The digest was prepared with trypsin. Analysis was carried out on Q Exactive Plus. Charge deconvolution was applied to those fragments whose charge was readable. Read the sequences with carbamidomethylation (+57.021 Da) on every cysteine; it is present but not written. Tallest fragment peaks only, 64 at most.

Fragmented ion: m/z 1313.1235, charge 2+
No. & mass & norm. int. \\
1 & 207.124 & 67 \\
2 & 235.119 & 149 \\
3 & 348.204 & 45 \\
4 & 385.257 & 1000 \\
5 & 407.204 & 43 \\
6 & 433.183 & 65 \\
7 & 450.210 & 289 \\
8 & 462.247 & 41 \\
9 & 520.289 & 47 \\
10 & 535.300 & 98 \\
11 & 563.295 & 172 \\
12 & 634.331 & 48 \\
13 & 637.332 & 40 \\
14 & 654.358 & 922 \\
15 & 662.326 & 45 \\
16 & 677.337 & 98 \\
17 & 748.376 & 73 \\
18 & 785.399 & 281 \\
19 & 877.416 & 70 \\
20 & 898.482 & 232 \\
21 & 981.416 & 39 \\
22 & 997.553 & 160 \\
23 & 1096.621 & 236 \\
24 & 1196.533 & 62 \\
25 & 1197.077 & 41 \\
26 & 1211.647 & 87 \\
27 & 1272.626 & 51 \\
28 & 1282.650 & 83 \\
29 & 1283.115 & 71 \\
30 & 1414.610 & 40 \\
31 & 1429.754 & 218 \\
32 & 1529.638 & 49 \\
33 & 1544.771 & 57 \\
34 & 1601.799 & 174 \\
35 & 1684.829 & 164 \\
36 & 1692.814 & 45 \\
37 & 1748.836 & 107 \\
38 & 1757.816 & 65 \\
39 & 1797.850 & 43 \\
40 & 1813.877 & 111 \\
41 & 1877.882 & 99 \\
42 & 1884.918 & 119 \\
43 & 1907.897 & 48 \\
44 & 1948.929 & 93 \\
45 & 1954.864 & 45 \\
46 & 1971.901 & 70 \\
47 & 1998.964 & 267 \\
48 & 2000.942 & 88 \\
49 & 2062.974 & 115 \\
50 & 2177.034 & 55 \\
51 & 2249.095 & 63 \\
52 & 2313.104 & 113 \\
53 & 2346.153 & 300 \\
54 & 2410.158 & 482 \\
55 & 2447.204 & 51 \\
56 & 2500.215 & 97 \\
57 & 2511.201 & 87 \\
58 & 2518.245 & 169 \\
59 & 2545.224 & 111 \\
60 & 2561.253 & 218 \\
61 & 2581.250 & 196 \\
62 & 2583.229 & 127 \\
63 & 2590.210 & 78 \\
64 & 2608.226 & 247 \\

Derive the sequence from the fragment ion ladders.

With a charge of 2+, the precursor at m/z 1313.1235 amounts to 2624.232 Da as a neutral molecule.

The y-ion series, read from the C-terminus, with a start of 19.018 (water plus a proton):
y? 385.257: +366.239 = a stretch that the mass alone does not identify
y? 654.358: +269.101 = a stretch that the mass alone does not identify
y? 785.399: +131.041 = M
y? 898.482: +113.083 = L/I
y? 997.553: +99.071 = V
y? 1096.621: +99.068 = V
y? 1211.647: +115.026 = D
y? 1429.754: +218.107 = possibly A + F (order not shown)
y? 1544.771: +115.017 = D
y? 1601.799: +57.028 = G
y? 1748.836: +147.037 = M(+15.99)
y? 1877.882: +129.046 = E
y? 1948.929: +71.047 = A
y? 2062.974: +114.045 = N
y? 2313.104: +250.130 = possibly H + L/I (order not shown)
y? 2410.158: +97.054 = P
y? 2511.201: +101.043 = T
Mass difference, last y ion to MH+: 114.04 = a gap consistent with N, or G + G

The b-ion series, read from the N-terminus, with a start of 1.007 (one proton):
b? 450.210: +449.203 = a stretch that the mass alone does not identify
b? 563.295: +113.085 = L/I
b? 677.337: +114.042 = N
b? 748.376: +71.039 = A
b? 877.416: +129.040 = E
b? 1414.610: +537.194 = a stretch that the mass alone does not identify
b? 1529.638: +115.028 = D
b? 1971.901: +442.263 = a stretch that the mass alone does not identify

Across the two ladders, b 450.210 to the complement of y 2313.104: 137.07 = H

These singly charged ions give only part of the sequence: <114.04>TPHLNAEM(ox)GD<218.107>DVVLM<269.101><366.239>. L = Leu or Ile.

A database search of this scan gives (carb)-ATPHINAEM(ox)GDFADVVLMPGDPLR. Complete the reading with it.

The gap of 114.04 is (carb)-A, calculated 114.043.
The gap of 218.107 is FA, calculated 218.106.
The gap of 269.101 is PGD, calculated 269.101.
The gap of 366.239 is PLR, calculated 366.238.
Peptide mass: 2624.236 Da (calculated).

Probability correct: 90%
What each peak is:
  385.257 y(3)
  654.358 y(6)
  2410.158 y(22)
  2346.153 y(22)-CH4SO
  450.210 b(4)
  785.399 y(7)
  1998.964 y(19)-CH4SO
  1096.621 y(10)
  898.482 y(8)
  1429.754 y(13)
  1601.799 y(15)
  563.295 b(5)
  1684.829 y(16)-CH4SO
  997.553 y(9)
  235.119 internal-PH
  1884.918 y(18)-CH4SO
  2062.974 y(19)
  2313.104 y(21)
  1813.877 y(17)-CH4SO
  1748.836 y(16)
  1877.882 y(17)
  677.337 b(6)
  535.300 a(5)
  1948.929 y(18)
  1211.647 y(11)
  2511.201 y(23)
  748.376 b(7)
  877.416 b(8)
  1971.901 b(18)
  207.124 internal-PH-CO
  2249.095 y(21)-CH4SO
  1544.771 y(14)
  2447.204 y(23)-CH4SO
  1529.638 b(14)
  1907.897 b(18)-CH4SO
  1954.864 b(18)-NH3
  348.204 internal-PHI
  662.326 internal-PHINAE
  1197.077 y(22)-NH3^2
  462.247 internal-PHIN
  1414.610 b(13)
  637.332 y(6)-NH3